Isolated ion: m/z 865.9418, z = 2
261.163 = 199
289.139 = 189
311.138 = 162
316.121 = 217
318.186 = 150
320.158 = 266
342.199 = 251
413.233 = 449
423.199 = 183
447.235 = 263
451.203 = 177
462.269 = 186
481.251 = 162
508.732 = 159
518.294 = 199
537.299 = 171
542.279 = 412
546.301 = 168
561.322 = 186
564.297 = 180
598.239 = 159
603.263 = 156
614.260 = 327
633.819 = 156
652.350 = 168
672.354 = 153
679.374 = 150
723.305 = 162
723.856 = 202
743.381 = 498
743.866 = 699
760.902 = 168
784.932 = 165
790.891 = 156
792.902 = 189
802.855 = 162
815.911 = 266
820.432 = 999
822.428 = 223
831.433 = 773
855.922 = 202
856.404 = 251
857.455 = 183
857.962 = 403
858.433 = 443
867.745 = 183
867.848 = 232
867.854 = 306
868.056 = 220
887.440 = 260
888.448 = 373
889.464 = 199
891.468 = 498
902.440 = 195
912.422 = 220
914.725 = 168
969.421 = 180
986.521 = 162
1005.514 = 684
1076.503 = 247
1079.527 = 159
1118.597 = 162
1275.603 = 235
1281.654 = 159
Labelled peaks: 342.199 b3, 413.233 b4, 542.279 b5, 743.381 y13-NH3^2+, 831.433 y7, 1076.503 y9
Peptide call: DILAEINMPSEIVMR
Assignment confidence: 90%
Modifications: none
Molecular formula: C74H127N19O24S2
Precursor error: -3.0 ppm
Share of listed intensity explained: 16%
Cleavages seen: 5 of 14
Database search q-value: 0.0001
Observed mass: 1729.869 Da
Order not fixed by the main ion series: D1-L3, N7-M8, P9-R15

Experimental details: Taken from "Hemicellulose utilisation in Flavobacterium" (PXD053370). The sample comes from Flavobacterium sp. F52. Recorded for this sample: strain: DSM2064 (UW101); material: whole cells; medium: minimal A medium with xyloglucan. Cleavage enzyme: trypsin. MS/MS acquired on Orbitrap Fusion.